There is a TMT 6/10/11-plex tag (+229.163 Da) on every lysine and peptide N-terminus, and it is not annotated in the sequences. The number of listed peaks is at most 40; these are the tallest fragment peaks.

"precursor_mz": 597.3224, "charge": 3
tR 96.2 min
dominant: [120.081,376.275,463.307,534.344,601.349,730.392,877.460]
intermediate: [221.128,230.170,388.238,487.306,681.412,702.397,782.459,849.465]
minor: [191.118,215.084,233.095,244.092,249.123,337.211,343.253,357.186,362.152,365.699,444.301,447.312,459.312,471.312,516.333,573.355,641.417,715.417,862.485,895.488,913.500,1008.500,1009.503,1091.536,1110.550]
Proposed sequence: GTVNEFMTFASK - almost certain, 99%
Molecular formula: C75[13C]8H130N16[15N]2O23S; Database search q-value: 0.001; Neutral mass: 1788.945 Da; Order not fixed by the main ion series: G1-T2
Assigned peaks:
* 120.081 = immonium F
* 215.084 = MT-H2O internal
* 221.128 = TF-CO internal
* 230.170 = whole tag
* 233.095 = MT internal
* 244.092 = NE internal
* 249.123 = TF internal
* 376.275 = y1+
* 388.238 = b2+
* 459.312 = a3+
* 463.307 = y2+
* 487.306 = b3+
* 516.333 = y3-H2O+
* 534.344 = y3+
* 573.355 = a4+
* 601.349 = b4+
* 681.412 = y4+
* 702.397 = a5+
* 730.392 = b5+
* 782.459 = y5+
* 849.465 = a6+
* 877.460 = b6+
* 895.488 = y6-H2O+
* 913.500 = y6+
* 1008.500 = b7+
* 1009.503 = b7+ iso1
* 1091.536 = b8-H2O+

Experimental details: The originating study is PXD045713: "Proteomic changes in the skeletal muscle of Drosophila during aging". The sample was taken from Drosophila melanogaster. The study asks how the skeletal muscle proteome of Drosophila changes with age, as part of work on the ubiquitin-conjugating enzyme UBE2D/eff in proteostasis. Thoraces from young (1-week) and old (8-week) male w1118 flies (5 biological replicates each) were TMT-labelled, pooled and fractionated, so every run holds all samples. Recorded for this sample: run type: fraction series; strain: w1118; material: thorax (skeletal muscle), male; mixed conditions: age 1 week and 8 weeks; fraction: 3. The proteins underwent trypsin digestion. Fragment spectra were generated by HCD and measured on Orbitrap Fusion.